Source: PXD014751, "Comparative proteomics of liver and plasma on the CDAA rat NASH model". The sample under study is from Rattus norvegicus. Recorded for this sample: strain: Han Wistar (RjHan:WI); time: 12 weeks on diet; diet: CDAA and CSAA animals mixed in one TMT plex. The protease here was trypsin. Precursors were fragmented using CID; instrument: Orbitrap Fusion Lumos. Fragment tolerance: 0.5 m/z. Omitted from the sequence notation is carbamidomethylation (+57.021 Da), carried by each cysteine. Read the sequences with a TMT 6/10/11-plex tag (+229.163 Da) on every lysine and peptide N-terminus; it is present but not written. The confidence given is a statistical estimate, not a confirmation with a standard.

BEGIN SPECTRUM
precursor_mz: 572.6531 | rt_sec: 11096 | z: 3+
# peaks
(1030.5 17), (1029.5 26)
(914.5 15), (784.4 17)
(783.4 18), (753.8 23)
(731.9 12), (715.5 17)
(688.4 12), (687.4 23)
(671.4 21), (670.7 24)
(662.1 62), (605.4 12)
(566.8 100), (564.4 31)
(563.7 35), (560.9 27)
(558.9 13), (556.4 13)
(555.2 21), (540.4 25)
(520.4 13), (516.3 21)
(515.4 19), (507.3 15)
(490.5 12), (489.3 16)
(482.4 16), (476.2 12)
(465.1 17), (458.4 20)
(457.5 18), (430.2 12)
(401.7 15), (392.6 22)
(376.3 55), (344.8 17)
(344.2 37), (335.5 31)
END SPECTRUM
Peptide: DMPPLMDPTLK [firm, 99%]
Modified residues: only the fixed ones; Error: -1.7 ppm; Explained intensity: 52%; Cleavages seen: 7 of 10; Protein: glutathione transferase (Gstt3, A0A8I6GKZ0); Protein's organism: Rattus norvegicus; Observed mass: 1714.937 Da
Fragment ions: y(4)(2+) at 344.2; y(1) at 376.3; y(5)(2+) at 401.7; b(2) at 476.2; y(2) at 489.3; b(8)(2+) at 563.7; precursor-H2O(3+) at 566.8; b(9)-H2O(2+) at 605.4; b(10)-H2O(2+) at 662.1; b(10)(2+) at 670.7; y(4) at 687.4; y(4) isotope at 688.4; b(5) at 783.4; b(6) at 914.5; b(7) at 1029.5; b(7) isotope at 1030.5